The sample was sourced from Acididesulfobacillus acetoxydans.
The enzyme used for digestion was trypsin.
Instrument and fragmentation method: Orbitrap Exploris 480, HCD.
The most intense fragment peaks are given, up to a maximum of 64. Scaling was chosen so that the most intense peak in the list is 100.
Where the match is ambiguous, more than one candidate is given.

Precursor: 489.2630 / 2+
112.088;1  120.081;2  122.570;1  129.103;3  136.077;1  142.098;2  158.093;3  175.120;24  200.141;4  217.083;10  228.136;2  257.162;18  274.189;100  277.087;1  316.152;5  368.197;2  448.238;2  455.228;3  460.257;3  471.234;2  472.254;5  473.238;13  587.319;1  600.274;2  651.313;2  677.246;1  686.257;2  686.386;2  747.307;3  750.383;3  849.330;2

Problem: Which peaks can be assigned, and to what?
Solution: y1 +R 175.120, y5 651.313, y6 +V 750.383, b2 +NL 228.136, b5 +VLM(ox) 587.319, y1-NH3 158.093, y6-CH4SO 686.386, a2 200.141, imm(R-NH3) 112.088

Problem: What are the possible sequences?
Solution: NLVLM(ox)ESR (99%)